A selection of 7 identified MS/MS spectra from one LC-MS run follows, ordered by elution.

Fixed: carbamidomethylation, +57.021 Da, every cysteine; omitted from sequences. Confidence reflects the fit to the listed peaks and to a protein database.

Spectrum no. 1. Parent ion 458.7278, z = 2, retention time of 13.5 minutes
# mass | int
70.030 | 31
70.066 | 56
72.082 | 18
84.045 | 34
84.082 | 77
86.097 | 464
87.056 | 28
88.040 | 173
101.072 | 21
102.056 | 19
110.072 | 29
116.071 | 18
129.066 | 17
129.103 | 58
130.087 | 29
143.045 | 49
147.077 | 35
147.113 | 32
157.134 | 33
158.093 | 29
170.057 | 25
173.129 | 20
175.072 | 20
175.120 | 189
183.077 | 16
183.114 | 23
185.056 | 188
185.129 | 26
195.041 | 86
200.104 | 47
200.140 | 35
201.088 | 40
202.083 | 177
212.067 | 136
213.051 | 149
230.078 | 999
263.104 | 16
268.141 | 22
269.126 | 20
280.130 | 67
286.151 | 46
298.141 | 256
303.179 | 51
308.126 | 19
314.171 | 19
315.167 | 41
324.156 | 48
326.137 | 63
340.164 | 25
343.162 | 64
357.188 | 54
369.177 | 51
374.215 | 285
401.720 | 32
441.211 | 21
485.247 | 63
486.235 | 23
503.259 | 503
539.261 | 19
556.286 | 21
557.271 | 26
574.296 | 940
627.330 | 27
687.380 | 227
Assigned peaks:
- imm(E-H2O), 84.045
- imm(L/I), 86.097
- imm(N), 87.056
- a1, 88.040
- imm(Q), 101.072
- imm(E), 102.056
- internal IA-CO, 157.134
- y1-NH3, 158.093
- y1, 175.120
- internal AE-H2O, 183.077
- internal IA, 185.129
- internal AQ, 200.104
- internal AE, 201.088
- a2, 202.083
- b2-H2O, 212.067
- b2-NH3, 213.051
- b2, 230.078
- y2-NH3, 286.151
- y2, 303.179
- internal IAE, 314.171
- a3, 315.167
- b3-NH3, 326.137
- b3, 343.162
- y3-NH3, 357.188
- y3, 374.215
- y4-H2O, 485.247
- y4-NH3, 486.235
- y4, 503.259
- y5-H2O, 556.286
- y5-NH3, 557.271
- y5, 574.296
- y6, 687.380
Assignment: DNIAEAQR (confident)
Formula: C36H61N13O15
Calculated mass: 915.4410 Da
Explained intensity: 77%
Precursor neutral mass: 915.441 Da

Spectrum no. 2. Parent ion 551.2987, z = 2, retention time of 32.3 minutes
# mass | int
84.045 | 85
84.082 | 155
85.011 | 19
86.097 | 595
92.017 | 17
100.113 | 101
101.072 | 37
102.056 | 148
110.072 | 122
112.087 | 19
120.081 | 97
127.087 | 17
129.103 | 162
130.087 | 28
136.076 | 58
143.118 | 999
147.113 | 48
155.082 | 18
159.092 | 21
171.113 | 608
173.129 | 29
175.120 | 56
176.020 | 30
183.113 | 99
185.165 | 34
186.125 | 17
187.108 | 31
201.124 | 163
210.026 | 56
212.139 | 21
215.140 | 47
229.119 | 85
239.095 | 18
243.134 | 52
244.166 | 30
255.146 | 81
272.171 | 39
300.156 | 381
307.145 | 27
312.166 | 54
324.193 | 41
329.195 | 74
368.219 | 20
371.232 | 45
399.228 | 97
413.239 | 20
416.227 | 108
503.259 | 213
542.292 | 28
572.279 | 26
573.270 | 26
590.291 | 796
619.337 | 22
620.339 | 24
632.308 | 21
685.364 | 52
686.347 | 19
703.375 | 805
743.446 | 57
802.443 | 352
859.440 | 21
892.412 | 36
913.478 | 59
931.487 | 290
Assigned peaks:
- imm(E-H2O), 84.045
- imm(L/I), 86.097
- imm(E), 102.056
- imm(R-NH3), 112.087
- internal GP-CO, 127.087
- a2, 143.118
- internal GP, 155.082
- b2, 171.113
- internal LS-CO, 173.129
- y1, 175.120
- internal LS-H2O, 183.113
- internal LS, 201.124
- internal IE-CO, 215.140
- internal EV, 229.119
- internal IE, 243.134
- y2-NH3, 255.146
- y2, 272.171
- b3, 300.156
- y3-NH3, 312.166
- y3, 329.195
- a4, 371.232
- b4, 399.228
- y4, 416.227
- y5, 503.259
- parent-H2O^2, 542.292
- y6-H2O, 572.279
- y6-NH3, 573.270
- y6, 590.291
- y7-H2O, 685.364
- y7-NH3, 686.347
- y7, 703.375
- y8, 802.443
- y9-H2O, 913.478
- y9, 931.487
Assignment: GIEVLSSSGPR (confident)
Formula: C46H80N14O17
Calculated mass: 1100.5826 Da
Explained intensity: 83%
Precursor neutral mass: 1100.583 Da

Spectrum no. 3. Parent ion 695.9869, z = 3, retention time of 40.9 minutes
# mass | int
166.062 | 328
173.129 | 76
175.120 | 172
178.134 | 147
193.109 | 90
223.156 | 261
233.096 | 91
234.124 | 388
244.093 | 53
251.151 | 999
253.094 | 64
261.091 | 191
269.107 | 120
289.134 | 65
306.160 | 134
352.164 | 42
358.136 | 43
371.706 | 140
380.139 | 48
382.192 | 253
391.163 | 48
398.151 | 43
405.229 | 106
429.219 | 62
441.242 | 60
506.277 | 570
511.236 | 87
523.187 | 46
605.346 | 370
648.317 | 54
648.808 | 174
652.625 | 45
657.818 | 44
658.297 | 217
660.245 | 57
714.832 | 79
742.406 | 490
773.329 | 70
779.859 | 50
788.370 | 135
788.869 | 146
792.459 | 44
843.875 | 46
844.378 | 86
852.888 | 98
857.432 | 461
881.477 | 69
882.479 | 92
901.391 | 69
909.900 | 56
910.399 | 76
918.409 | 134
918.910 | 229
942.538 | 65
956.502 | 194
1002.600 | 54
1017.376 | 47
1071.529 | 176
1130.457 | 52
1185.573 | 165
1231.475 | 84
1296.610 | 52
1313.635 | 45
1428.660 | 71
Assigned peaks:
- y1, 175.120
- a2, 223.156
- internal ME-CO, 233.096
- internal DQ, 244.093
- b2, 251.151
- internal DH, 253.094
- internal ME, 261.091
- internal HM, 269.107
- y2-NH3, 289.134
- y2, 306.160
- internal VDH, 352.164
- internal DQN, 358.136
- y6^2, 371.706
- internal HME-H2O, 380.139
- b3, 382.192
- internal FDQ, 391.163
- internal HME, 398.151
- y3, 405.229
- y7^2, 429.219
- y4, 506.277
- b4, 511.236
- internal MEFD, 523.187
- y5, 605.346
- y11-H2O^2, 648.317
- y11-NH3^2, 648.808
- b5, 658.297
- y12^2, 714.832
- y6, 742.406
- b6, 773.329
- y13-NH3^2, 779.859
- y13^2, 788.370
- y13^2 13C, 788.869
- y14-H2O^2, 843.875
- y14-NH3^2, 844.378
- y14^2, 852.888
- y7, 857.432
- b7, 901.391
- y15-NH3^2, 909.900
- y15-NH3^2 13C, 910.399
- y15^2, 918.409
- y15^2 13C, 918.910
- y8, 956.502
- y9, 1071.529
- b9, 1130.457
- y10, 1185.573
- y11-NH3, 1296.610
- y11, 1313.635
- y12, 1428.660
Assignment: LHMEFDQNDVDHVTVMR (confident)
Formula: C88H136N26O29S2
Calculated mass: 2084.9408 Da
Explained intensity: 81%
Precursor neutral mass: 2084.939 Da

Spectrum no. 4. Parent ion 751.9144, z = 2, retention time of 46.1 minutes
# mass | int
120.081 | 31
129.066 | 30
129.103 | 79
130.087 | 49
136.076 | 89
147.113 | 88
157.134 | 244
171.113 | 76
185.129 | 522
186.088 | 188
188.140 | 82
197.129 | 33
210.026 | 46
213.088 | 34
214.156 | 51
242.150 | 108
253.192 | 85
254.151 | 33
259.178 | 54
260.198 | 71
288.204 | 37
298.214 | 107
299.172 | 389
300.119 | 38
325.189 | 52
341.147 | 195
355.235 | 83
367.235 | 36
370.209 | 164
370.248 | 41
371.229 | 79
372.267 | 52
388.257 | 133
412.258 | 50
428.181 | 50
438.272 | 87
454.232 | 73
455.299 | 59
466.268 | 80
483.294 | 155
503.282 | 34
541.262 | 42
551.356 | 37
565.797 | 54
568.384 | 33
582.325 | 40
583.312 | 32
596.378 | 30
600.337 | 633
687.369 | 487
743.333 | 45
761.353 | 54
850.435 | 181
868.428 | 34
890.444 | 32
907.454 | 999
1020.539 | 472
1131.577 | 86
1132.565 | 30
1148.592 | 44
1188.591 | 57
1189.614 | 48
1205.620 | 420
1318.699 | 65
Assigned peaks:
- y1-H2O, 129.103
- y1-NH3, 130.087
- imm(Y), 136.076
- y1, 147.113
- a2, 157.134
- internal IG, 171.113
- b2, 185.129
- internal GQ, 186.088
- internal PD, 213.088
- internal QL-CO, 214.156
- internal QL, 242.150
- y2, 260.198
- b3, 298.214
- internal IGQ, 299.172
- internal SPD, 300.119
- internal PDQ, 341.147
- b4, 355.235
- internal AIGQ, 370.209
- y3-H2O, 370.248
- y3-NH3, 371.229
- y3, 388.257
- internal IGQL, 412.258
- internal SPDQ, 428.181
- y8^2, 454.232
- a5, 455.299
- b5-NH3, 466.268
- b5, 483.294
- y4, 503.282
- y10-H2O^2, 565.797
- a6, 568.384
- y5-H2O, 582.325
- y5-NH3, 583.312
- b6, 596.378
- y5, 600.337
- y6, 687.369
- y7, 850.435
- y8, 907.454
- y9, 1020.539
- y10-NH3, 1131.577
- y10, 1148.592
- y11-NH3, 1188.591
- y11, 1205.620
- y12, 1318.699
Assignment: LAIGQLGYSPDQLK (confident)
Formula: C68H111N17O21
Calculated mass: 1501.8140 Da
Explained intensity: 88%
Precursor neutral mass: 1501.814 Da

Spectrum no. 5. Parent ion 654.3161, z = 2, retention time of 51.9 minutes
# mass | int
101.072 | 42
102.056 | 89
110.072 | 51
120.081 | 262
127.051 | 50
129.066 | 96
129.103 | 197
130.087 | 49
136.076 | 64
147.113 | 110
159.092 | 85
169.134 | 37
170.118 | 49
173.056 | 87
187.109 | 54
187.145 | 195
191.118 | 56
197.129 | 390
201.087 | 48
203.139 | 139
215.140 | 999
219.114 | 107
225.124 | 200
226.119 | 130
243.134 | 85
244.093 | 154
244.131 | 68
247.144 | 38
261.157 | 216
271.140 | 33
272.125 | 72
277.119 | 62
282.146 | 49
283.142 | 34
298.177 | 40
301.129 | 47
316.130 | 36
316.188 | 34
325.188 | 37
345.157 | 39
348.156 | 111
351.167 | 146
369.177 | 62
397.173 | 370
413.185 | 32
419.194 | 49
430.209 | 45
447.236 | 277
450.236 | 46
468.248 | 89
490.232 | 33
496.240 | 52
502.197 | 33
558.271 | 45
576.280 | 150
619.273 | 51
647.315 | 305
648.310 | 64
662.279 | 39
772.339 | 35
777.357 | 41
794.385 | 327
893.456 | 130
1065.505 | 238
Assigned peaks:
- a1, 102.056
- imm(F), 120.081
- y1-H2O, 129.103
- y1-NH3, 130.087
- y1, 147.113
- imm(W), 159.092
- internal GD, 173.056
- internal FA-CO, 191.118
- internal AE, 201.087
- a2, 215.140
- internal FA, 219.114
- b2-H2O, 225.124
- b2, 243.134
- y2-NH3, 244.131
- internal VF, 247.144
- y2, 261.157
- internal GDV, 272.125
- b3-H2O, 282.146
- internal WN, 301.129
- internal EW, 316.130
- internal FAE, 348.156
- b4-H2O, 397.173
- internal GDVF, 419.194
- y3-NH3, 430.209
- y3, 447.236
- b5-H2O, 496.240
- y4-H2O, 558.271
- y4, 576.280
- y5, 647.315
- y6-NH3, 777.357
- y6, 794.385
- y7, 893.456
- y9, 1065.505
Assignment: EIGDVFAEWNK (confident)
Formula: C60H86N14O19
Calculated mass: 1306.6194 Da
Explained intensity: 68%
Precursor neutral mass: 1306.618 Da

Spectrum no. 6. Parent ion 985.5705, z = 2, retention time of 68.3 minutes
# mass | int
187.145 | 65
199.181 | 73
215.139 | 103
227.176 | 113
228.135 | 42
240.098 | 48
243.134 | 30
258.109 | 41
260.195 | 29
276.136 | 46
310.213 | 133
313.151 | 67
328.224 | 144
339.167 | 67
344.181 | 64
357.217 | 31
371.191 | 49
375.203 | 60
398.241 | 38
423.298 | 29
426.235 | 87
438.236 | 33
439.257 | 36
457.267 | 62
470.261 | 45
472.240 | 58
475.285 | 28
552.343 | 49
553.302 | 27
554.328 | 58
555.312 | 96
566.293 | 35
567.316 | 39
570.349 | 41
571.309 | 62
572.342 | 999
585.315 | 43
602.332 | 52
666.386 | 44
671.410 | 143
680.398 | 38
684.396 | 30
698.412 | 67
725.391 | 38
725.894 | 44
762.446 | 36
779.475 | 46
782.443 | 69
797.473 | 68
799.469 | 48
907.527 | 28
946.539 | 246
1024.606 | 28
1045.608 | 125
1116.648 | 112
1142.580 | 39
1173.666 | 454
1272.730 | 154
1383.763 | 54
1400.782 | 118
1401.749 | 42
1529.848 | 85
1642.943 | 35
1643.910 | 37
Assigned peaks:
- internal LT-CO, 187.145
- a2, 199.181
- internal LT, 215.139
- b2, 227.176
- internal QV, 228.135
- internal EQ-H2O, 240.098
- internal LE, 243.134
- internal EQ, 258.109
- y2, 260.195
- internal FQ, 276.136
- b3-H2O, 310.213
- internal PTN, 313.151
- b3, 328.224
- internal TLE, 344.181
- y3-NH3, 357.217
- internal LEQ, 371.191
- internal VFQ, 375.203
- b4-H2O, 423.298
- internal QVPT, 426.235
- internal LTLE, 457.267
- internal LEQV, 470.261
- internal TLEQ, 472.240
- y4, 475.285
- b5-H2O, 552.343
- y5-H2O, 554.328
- y5-NH3, 555.312
- b5, 570.349
- y5, 572.342
- y6, 671.410
- b6-H2O, 680.398
- b6, 698.412
- b7-H2O, 779.475
- y7-NH3, 782.443
- b7, 797.473
- y7, 799.469
- b9-H2O, 907.527
- y8, 946.539
- b10, 1024.606
- y9, 1045.608
- y10, 1116.648
- y11, 1173.666
- y12, 1272.730
- y13-NH3, 1383.763
- y13, 1400.782
- y14, 1529.848
- y15, 1642.943
Assignment: LLTLEQVGAVFQVPTNLK (confident)
Formula: C91H152N22O26
Calculated mass: 1969.1248 Da
Explained intensity: 86%
Precursor neutral mass: 1969.126 Da

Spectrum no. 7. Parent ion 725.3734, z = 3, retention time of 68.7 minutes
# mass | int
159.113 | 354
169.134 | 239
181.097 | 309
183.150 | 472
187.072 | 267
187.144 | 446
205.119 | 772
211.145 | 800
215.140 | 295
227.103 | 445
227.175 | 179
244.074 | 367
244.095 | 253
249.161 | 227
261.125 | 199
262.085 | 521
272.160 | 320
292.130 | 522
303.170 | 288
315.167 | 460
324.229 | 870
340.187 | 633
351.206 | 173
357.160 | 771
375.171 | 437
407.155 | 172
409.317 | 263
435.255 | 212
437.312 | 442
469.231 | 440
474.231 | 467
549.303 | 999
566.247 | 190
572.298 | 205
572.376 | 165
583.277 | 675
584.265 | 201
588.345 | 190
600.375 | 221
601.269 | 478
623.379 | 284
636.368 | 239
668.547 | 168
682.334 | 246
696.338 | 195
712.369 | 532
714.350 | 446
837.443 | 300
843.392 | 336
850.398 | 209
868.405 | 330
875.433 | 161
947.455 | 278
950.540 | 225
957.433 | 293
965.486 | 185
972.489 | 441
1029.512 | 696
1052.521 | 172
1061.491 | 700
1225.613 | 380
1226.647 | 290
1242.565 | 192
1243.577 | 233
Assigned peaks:
- y2, 205.119
- b2-H2O, 244.074
- b2, 262.085
- y3-H2O, 315.167
- internal PLL, 324.229
- internal IPE, 340.187
- b3-H2O, 357.160
- b3, 375.171
- internal PLLL, 437.312
- internal PEIE, 469.231
- internal PEIEN, 583.277
- internal PLLLY, 600.375
- b5, 601.269
- b6-H2O, 696.338
- b6, 714.350
- b7, 843.392
- b8, 957.433
- b11, 1242.565
- b11 13C, 1243.577
Assignment: CTIPEIENVGEPLLLYQSV (fairly confident)
Formula: C97H156N22O32S
Calculated mass: 2173.0977 Da
Explained intensity: 37%
Precursor neutral mass: 2173.098 Da

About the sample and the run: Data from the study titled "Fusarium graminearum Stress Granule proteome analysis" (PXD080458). The biological material was derived from Fusarium graminearum. The study characterises heat shock-induced stress granule-like structures in the wheat pathogen Fusarium graminearum, using purification followed by RNA-seq and proteomics. Proteins in the stress granule-enriched fraction were compared with whole-cell lysate under heat shock to find putative stress granule components, such as the mRNA export factor FgYra1. Conditions of this sample: extract: stress granule-enriched fraction. enzyme=trypsin. Recorded on Q Exactive.